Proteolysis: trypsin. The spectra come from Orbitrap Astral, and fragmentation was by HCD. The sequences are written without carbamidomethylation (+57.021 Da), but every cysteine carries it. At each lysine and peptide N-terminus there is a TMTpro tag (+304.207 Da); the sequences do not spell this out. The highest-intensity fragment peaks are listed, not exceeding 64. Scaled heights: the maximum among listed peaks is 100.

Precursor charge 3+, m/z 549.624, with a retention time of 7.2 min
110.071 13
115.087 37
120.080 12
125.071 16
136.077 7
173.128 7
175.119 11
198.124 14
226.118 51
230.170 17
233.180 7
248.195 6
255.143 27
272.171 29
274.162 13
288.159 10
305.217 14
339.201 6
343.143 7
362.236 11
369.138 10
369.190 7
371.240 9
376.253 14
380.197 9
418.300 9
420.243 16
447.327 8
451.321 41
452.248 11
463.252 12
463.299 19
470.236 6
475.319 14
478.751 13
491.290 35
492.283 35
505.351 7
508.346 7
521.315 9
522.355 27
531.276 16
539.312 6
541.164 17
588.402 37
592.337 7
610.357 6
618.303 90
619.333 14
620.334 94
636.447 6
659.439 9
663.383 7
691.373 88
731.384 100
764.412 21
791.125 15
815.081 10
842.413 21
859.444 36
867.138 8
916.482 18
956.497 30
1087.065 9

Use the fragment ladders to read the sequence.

Given a precursor m/z of 549.624 and a charge of 3+, the neutral mass equals 1645.850 Da.

y ladder, read from the C-terminal end, beginning with water plus a proton (19.018):
y1 175.119: +156.101 = R
y2 272.171: +97.052 = P
y3 371.240: +99.069 = V
y4 531.276: +160.036 = C(+57.02)
y5 618.303: +87.027 = S
y6 731.384: +113.081 = L/I
y7 859.444: +128.060 = Q
y8 956.497: +97.053 = P
From: last y ion; to: whole peptide (MH+); difference: 690.36 = a gap, not read here

Beginning at a proton (1.007), read the b ions from the N-terminus:
b1 491.290: +490.283 = W with the terminal +304.21
b2 620.334: +129.044 = E
b3 691.373: +71.039 = A
b5 916.482: +225.109 = a mass that would fit P + Q

Matched to WEAPQISCVPR, 1645.857 Da calc. The mass differences alone cannot distinguish L from I.

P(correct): 0.99
Fragment matches: 731.38 -> y(6), 620.33 -> b(2), 618.30 -> y(5), 691.37 -> b(3), 226.12 -> internal PQ, 859.44 -> y(7), 491.29 -> b(1), 956.50 -> y(8), 272.17 -> y(2), 255.14 -> y(2)-NH3, 842.41 -> y(7)-NH3, 463.30 -> a(1), 916.48 -> b(5), 531.28 -> y(4), 198.12 -> internal PQ-CO, 305.22 -> cleaved tag, 478.75 -> y(8)++, 175.12 -> y(1), 371.24 -> y(3), 663.38 -> a(3), 592.34 -> a(2), 470.24 -> y(8)-NH3++, 339.20 -> internal PQI